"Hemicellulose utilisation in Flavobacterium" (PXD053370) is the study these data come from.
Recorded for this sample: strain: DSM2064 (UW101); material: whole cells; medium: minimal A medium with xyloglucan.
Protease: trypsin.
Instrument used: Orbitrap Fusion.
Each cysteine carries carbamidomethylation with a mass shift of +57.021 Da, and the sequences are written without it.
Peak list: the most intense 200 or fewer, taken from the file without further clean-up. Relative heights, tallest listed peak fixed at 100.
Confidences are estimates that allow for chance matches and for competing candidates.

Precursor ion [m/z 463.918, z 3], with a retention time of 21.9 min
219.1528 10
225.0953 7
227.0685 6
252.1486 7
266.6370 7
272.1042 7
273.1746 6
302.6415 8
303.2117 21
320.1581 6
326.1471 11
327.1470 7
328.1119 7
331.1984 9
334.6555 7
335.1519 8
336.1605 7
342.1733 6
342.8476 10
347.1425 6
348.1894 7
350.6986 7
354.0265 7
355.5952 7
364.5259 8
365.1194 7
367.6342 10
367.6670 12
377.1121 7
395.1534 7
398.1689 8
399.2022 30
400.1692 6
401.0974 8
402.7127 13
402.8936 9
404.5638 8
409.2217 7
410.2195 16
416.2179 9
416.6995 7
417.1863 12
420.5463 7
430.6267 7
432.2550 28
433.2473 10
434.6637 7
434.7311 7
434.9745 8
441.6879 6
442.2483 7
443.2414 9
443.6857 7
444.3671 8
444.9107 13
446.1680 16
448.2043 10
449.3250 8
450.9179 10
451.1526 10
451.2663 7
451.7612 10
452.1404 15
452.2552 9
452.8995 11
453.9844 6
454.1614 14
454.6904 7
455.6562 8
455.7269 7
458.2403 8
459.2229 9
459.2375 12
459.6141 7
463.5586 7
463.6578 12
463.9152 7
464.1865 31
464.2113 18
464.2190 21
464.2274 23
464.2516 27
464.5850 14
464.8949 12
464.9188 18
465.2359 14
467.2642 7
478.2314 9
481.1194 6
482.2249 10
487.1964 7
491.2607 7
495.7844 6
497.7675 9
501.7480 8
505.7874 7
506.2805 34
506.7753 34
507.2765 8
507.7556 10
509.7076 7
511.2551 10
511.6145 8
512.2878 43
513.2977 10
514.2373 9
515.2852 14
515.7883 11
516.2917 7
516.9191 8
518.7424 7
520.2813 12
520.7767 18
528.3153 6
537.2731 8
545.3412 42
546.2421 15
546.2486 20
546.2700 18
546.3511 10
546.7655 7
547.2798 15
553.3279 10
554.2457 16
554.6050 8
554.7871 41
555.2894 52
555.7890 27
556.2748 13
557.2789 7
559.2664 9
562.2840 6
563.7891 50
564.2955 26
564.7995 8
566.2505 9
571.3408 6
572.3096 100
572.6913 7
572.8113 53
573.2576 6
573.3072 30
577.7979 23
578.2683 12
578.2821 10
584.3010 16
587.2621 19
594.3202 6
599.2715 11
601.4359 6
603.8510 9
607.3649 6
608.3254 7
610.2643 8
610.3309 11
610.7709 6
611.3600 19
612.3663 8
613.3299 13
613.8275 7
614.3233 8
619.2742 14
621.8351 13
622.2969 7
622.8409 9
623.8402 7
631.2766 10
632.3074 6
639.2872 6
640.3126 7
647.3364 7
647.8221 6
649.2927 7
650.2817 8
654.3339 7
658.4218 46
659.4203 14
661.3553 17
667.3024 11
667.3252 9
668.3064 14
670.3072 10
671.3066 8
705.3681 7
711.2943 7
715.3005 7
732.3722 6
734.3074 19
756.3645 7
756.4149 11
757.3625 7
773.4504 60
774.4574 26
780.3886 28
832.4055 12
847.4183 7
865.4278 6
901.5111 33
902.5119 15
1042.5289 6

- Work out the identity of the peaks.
  * 303.21 = y2 +KR
* 432.26 = y3 +E
* 545.34 = y4 +L
* 273.17 = y4²⁺
* 658.42 = y5 +I
* 773.45 = y6 +D
* 901.51 = y7 +Q
* 515.29 = y8²⁺ +Q
* 572.31 = y9²⁺ +N
* 621.84 = y10²⁺ +V
* 608.33 = b10²⁺
* 528.32 = y4-NH3
* 756.41 = y6-NH3
* 442.25 = y7-H2O²⁺
* 506.28 = y8-H2O²⁺
* 506.78 = y8-NH3²⁺
* 563.79 = y9-NH3²⁺
* 613.33 = y10-NH3²⁺
* 715.30 = b6-NH3
* 219.15 = a2
* 458.24 = precursor-NH3³⁺
* 342.17 = int(VNQ)
* 507.28 = y8-NH3²⁺ M+1
* 515.79 = y8²⁺ M+1
* 516.29 = y8²⁺ M+2
* 564.30 = y9-NH3²⁺ M+1
* 564.80 = y9-NH3²⁺ M+2
* 572.81 = y9²⁺ M+1
* 613.83 = y10-NH3²⁺ M+1
* 614.32 = y10-NH3²⁺ M+2
* 659.42 = y5 M+1
* 774.46 = y6 M+1
* 902.51 = y7 M+1

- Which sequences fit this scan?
  FVNQQDILEKR
Est. probability: 99%

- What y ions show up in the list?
  y2, y3, y4, y5, y6, y7, y8, y9 and y10.

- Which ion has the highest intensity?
  The annotation at m/z 572.3096 is y9²⁺, which stands for the last 9 residues (NQQDILEKR), charge 2+.